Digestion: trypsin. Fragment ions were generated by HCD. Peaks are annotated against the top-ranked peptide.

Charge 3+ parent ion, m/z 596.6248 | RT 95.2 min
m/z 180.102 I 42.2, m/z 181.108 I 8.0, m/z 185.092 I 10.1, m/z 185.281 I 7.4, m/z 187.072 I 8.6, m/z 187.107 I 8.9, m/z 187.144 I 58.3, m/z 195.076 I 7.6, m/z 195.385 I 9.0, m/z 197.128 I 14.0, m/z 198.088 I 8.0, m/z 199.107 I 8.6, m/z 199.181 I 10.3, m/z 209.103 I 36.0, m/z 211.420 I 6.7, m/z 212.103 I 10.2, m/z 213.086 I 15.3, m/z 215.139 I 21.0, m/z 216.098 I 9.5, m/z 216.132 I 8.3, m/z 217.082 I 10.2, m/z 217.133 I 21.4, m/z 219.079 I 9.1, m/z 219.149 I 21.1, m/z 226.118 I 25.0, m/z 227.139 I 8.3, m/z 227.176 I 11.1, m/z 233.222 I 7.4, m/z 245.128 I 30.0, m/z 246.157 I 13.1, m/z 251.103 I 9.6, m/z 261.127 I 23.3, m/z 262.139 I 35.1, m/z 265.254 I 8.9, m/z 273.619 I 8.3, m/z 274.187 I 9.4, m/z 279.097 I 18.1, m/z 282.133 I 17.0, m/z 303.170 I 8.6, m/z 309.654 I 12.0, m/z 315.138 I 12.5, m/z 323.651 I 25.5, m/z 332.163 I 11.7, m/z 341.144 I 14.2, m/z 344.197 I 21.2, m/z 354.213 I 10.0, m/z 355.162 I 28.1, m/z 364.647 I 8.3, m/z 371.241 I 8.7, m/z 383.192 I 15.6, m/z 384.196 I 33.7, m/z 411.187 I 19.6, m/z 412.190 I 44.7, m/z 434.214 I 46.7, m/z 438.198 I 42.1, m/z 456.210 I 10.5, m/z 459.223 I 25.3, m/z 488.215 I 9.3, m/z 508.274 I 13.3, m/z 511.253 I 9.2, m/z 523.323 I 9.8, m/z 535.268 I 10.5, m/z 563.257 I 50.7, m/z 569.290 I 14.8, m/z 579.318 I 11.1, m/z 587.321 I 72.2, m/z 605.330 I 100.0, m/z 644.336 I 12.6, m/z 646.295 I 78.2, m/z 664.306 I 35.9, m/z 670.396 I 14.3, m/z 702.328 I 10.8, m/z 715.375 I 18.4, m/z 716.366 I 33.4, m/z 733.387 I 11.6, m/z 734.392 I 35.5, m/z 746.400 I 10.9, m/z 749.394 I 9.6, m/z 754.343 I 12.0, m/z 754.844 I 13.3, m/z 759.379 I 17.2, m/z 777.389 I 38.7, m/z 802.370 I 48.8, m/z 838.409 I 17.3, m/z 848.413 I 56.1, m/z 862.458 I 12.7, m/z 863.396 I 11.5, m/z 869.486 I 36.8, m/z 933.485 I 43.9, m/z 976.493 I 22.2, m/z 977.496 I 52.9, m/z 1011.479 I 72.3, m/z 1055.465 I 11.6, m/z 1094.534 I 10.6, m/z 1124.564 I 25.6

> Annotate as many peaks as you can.
y2 (262.139), y3++ (181.108), y4 (508.274), y5 (605.330), y5++ (303.170), y6 (733.387), y7 (848.413), y8 (1011.479), y9 (1124.564), b2 (209.103), b4 (434.214), b5 (563.257), b5++ (282.133), b6 (664.306), b7 (777.389), y5-H2O (587.321), y6-H2O (715.375), y6-NH3 (716.366), b5-NH3++ (273.619), b6-H2O (646.295), b6-H2O++ (323.651), b7-H2O (759.379), a7 (749.394), int. DQP (341.144), int. PFV (344.197), int. PQE (355.162), int. PQET (456.210), int. PFVD (459.223), int. DQPF (488.215), int. PQETL (569.290)

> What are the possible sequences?
- HAPQETLYDQPFVDK | 0.99

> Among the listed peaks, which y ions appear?
y2, y3, y4, y5, y6, y7, y8 and y9.